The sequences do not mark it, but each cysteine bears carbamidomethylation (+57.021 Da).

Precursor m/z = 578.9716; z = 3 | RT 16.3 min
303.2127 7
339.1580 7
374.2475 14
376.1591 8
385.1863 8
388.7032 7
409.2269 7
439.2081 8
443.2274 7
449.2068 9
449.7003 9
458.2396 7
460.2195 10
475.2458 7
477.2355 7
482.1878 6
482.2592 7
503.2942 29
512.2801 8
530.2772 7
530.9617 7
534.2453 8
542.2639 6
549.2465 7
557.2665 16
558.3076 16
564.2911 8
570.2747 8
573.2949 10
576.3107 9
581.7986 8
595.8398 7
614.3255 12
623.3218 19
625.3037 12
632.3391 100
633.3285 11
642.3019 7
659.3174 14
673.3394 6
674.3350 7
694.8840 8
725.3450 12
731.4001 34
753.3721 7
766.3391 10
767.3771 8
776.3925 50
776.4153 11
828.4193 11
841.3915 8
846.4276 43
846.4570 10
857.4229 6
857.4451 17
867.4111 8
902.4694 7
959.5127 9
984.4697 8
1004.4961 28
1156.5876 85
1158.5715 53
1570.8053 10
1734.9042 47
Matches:
1. FSNKVEAIDVEEAKR - firm, 99%
Modified residues: none
Elemental formula: C75H123N21O26
Calculated mass: 1733.8948 Da
Precursor mass error: -1.1 ppm
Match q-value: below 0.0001
Protein's organism: Mus musculus
Measured neutral mass: 1733.893 Da
Peaks accounted for: {"303.21": "y2", "374.25": "y3", "388.70": "b7^2", "460.22": "b4-NH3", "503.29": "y4", "558.31": "b5-H2O", "573.29": "p-NH3^3", "576.31": "b5", "614.33": "y5-H2O", "632.34": "y5", "731.40": "y6", "776.39": "b7", "828.42": "y7-H2O", "846.43": "y7", "959.51": "y8", "1004.50": "b9", "1570.81": "y14-NH3", "1734.90": "p"}

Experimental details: Species: Mus musculus. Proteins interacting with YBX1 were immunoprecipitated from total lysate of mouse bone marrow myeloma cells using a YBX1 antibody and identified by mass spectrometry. Recorded for this sample: material: bone marrow myeloma cells; treatment: immunoprecipitation with anti-YBX1 antibody; extract: YBX1 immunoprecipitate, in-gel trypsin digest. Digestion protease: trypsin. Run on Q Exactive HF, fragmented with CID.